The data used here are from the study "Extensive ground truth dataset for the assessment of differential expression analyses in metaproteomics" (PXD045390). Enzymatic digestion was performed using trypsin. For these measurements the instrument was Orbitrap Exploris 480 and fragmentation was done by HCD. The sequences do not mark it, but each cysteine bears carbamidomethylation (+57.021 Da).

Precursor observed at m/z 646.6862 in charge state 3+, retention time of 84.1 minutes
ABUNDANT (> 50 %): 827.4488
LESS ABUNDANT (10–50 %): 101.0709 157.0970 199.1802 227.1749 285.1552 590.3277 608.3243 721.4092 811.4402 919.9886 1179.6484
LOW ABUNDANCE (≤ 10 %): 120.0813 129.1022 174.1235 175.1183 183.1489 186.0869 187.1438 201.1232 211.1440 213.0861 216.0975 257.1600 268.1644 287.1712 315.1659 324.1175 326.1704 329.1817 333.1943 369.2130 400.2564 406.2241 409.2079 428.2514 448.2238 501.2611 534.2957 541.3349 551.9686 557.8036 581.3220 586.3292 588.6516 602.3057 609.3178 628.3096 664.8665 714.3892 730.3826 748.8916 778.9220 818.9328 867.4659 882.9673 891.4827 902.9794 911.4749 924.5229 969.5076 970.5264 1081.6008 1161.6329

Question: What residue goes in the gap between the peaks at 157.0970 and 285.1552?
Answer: A gap of 128.0582 fits glutamine (Q), residue mass 128.0586.

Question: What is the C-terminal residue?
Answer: The residue is arginine (R).

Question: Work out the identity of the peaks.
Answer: 175.1183 y1 +R, 730.3826 y6, 501.2611 y8++ +RD, 557.8036 y9++ +I, 608.3243 y10++ +T, 664.8665 y11++ +L, 721.4092 y12++ +L, 778.9220 y13++ +D, 827.4488 y14++ +P, 551.9686 y14+++, 891.4827 y15++ +Q, 919.9886 y16++ +G, 157.0970 b2 +VG, 285.1552 b3 +Q, 818.9328 y14-NH3++, 882.9673 y15-NH3++, 911.4749 y16-NH3++, 129.1022 a2, 257.1600 a3, 186.0869 int. GQ, 199.1802 int. LL-CO, 213.0861 int. PD, 227.1749 int. LL, 326.1704 int. PDL, 101.0709 immonium Q

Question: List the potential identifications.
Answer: {"VGQPDLLTIRDQALNER": 0.99}